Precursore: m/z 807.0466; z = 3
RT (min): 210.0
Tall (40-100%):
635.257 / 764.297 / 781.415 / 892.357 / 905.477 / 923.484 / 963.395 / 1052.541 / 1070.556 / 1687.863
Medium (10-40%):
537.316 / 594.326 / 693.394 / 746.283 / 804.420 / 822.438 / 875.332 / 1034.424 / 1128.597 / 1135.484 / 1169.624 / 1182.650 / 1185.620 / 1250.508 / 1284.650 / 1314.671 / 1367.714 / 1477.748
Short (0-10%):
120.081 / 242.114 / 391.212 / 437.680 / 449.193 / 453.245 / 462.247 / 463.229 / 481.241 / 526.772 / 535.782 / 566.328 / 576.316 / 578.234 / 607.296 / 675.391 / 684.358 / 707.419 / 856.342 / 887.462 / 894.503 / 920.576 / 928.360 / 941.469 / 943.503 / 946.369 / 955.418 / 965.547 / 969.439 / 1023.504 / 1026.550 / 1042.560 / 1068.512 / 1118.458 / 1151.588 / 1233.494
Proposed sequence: ETLHLVETFVDTAAQEGENC[Carbamidomethyl]R
Est. probability: 0.99
Next best: n/a
Modified residues: carbamidomethylation on C20 | Molecular formula: C101H159N29O38S | Mass error: +2.4 ppm | Bond coverage: 15 of 20 | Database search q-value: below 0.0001 | Source protein: Exportin, putative (BN1205_002330, B9QCZ2) | Measured neutral mass: 2418.118 Da | Order not shown by the fragments: E1-H4, N19-R21
Ion assignments:
* 120.081 = imm F
* 437.680 = y(7)-18(2+)
* 449.193 = y(3)
* 453.245 = b(8)-18(2+)
* 462.247 = b(8)(2+)
* 463.229 = b(4)-18
* 481.241 = b(4)
* 526.772 = b(9)-18(2+)
* 535.782 = b(9)(2+)
* 566.328 = a(5)
* 576.316 = b(5)-18
* 578.234 = y(4)
* 594.326 = b(5)
* 635.257 = y(5)
* 693.394 = b(6)
* 746.283 = y(6)-18
* 764.297 = y(6)
* 804.420 = b(7)-18
* 822.438 = b(7)
* 875.332 = y(7)-17
* 892.357 = y(7)
* 905.477 = b(8)-18
* 923.484 = b(8)
* 946.369 = y(8)-17
* 963.395 = y(8)
* 1034.424 = y(9)
* 1042.560 = a(9)
* 1052.541 = b(9)-18
* 1070.556 = b(9)
* 1118.458 = y(10)-17
* 1135.484 = y(10)
* 1169.624 = b(10)
* 1233.494 = y(11)-17
* 1250.508 = y(11)
* 1284.650 = b(11)

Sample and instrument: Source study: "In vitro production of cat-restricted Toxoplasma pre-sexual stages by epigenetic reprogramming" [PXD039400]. Species in the dataset: Homo sapiens and Toxoplasma gondii RH. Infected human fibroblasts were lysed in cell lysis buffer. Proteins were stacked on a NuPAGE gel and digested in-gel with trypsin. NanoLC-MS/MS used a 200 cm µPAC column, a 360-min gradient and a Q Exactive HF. Digestion was done with trypsin. Measurements were performed with Q Exactive HF as the instrument.